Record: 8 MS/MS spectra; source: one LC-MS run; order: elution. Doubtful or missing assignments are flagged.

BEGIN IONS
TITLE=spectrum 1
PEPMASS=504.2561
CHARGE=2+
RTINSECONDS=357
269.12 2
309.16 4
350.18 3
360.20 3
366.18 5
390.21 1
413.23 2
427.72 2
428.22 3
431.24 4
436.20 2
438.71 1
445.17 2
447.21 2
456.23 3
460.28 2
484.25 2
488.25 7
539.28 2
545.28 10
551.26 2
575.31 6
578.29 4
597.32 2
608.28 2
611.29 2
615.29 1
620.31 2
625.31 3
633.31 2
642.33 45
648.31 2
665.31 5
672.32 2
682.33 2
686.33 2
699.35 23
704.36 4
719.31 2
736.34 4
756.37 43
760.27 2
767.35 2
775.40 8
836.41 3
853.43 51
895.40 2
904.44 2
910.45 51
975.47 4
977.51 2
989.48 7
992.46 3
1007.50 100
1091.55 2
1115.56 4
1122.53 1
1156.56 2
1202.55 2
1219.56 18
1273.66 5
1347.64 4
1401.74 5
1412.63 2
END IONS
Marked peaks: no assignments
Matches: unassigned

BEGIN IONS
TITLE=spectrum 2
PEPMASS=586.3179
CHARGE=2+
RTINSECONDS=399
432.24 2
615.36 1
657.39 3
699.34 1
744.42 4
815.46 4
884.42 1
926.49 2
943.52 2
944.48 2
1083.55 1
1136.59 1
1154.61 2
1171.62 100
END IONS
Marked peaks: y4 at 432.24, y6 at 657.39, y7 at 744.42, y8 at 815.46, y9-NH3 at 926.49, y9 at 943.52, precursor at 1171.62
Matches:
1. DLQASPKPTSK | 90%

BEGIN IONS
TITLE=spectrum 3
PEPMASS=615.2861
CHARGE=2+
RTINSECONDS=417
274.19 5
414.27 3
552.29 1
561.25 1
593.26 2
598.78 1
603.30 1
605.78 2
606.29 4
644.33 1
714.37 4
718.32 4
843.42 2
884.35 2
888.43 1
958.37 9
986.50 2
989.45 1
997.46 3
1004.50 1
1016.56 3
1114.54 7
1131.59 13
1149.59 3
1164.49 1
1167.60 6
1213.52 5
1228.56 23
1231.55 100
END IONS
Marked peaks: no assignments
Matches: not identified

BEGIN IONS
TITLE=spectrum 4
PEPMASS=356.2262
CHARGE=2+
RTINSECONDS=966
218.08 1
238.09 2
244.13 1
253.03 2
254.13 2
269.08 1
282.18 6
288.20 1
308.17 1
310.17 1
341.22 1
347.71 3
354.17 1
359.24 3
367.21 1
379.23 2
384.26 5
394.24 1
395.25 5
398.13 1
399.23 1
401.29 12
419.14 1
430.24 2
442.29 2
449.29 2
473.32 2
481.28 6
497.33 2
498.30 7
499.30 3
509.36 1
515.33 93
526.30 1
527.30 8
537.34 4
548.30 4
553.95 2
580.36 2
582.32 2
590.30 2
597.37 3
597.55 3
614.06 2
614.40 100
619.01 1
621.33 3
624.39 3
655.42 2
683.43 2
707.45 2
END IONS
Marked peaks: no assignments
Matches: unidentified

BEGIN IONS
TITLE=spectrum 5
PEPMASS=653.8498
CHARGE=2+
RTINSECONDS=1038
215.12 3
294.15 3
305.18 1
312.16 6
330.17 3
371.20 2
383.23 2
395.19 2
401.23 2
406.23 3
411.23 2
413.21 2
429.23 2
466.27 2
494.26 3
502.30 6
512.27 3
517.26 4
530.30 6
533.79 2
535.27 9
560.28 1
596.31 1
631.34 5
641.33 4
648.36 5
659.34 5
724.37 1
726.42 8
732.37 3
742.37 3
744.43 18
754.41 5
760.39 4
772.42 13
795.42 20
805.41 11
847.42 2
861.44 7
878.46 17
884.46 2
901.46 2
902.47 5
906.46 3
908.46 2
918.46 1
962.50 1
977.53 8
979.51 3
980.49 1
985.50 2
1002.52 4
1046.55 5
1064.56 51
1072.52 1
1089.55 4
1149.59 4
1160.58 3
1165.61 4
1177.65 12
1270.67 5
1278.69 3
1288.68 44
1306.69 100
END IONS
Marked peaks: no assignments
Matches: no confident match

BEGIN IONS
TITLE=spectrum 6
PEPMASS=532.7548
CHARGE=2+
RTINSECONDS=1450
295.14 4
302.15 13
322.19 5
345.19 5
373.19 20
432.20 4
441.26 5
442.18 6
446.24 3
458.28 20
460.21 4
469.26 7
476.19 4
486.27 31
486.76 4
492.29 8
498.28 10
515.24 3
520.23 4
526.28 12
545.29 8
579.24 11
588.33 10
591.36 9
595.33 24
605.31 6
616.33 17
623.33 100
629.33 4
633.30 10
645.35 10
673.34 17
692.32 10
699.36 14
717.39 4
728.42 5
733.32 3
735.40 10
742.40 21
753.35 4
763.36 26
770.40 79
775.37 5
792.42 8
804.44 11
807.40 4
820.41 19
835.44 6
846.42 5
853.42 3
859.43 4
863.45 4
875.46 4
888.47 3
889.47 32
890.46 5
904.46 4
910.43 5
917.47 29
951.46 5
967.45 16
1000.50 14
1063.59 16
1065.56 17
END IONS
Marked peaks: no assignments
Matches: unassigned

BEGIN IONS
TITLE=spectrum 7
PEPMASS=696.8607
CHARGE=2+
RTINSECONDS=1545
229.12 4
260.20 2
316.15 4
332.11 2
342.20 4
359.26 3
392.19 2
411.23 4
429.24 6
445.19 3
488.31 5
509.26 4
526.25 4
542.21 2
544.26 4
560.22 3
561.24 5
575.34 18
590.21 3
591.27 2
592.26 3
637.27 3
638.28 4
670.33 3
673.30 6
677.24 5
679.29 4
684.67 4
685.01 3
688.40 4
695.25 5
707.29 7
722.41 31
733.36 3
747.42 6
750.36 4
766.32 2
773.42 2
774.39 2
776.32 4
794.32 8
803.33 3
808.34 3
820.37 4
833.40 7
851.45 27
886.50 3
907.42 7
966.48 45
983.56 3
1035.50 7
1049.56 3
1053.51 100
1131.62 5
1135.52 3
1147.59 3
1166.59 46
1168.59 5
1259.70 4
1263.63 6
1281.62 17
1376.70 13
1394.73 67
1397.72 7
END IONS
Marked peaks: b2 at 229.12, a3 at 316.15, b4 at 445.19, b5 at 592.26, b7 at 820.37, y8 at 1049.56, y9-NH3 at 1147.59, y10-H2O at 1259.70
Matches:
1. DLDTFLDWLVR | 35%
Further peaks fit a co-eluting peptide: LDISDEFSEVIK, charge 2, m/z 697.86; its peaks: y2 at 260.20, b3 at 342.20, y3 at 359.26, b4 at 429.24, y4 at 488.31, b5 at 544.26, y5 at 575.34, b6 at 673.30, y6 at 722.41, y7 at 851.45, y8 at 966.48, y9 at 1053.51, b10 at 1135.52, y10 at 1166.59, y11 at 1281.62

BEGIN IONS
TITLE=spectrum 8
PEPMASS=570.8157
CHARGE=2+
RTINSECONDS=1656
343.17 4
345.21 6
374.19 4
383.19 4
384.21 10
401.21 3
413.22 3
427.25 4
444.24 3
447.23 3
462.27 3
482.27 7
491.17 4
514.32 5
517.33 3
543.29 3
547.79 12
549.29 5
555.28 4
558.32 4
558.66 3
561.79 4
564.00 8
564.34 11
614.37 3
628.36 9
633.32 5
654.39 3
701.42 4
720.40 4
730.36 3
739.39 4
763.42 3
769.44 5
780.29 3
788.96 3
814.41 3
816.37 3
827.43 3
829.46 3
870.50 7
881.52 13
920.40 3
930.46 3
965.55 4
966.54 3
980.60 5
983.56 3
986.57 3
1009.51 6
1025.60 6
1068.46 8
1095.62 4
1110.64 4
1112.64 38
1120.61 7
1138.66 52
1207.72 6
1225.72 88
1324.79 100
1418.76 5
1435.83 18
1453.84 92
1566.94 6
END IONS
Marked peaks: no assignments
Matches: no reliable match

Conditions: This one is from Mus musculus. Brain tissue sonicated in urea/SDS lysis buffer, lipid and nucleic acid removal, pre-clearing, enrichment of azide-labelled proteins on DBCO agarose beads, digestion, desalting; nanoElute C18 25 cm, 32 min gradient, timsTOF Pro DDA-PASEF. Recorded for this sample: extract: BONCAT-labelled protein enrichment (DBCO beads). Peptides were generated by digestion with trypsin. The spectra were recorded on timsTOF Pro.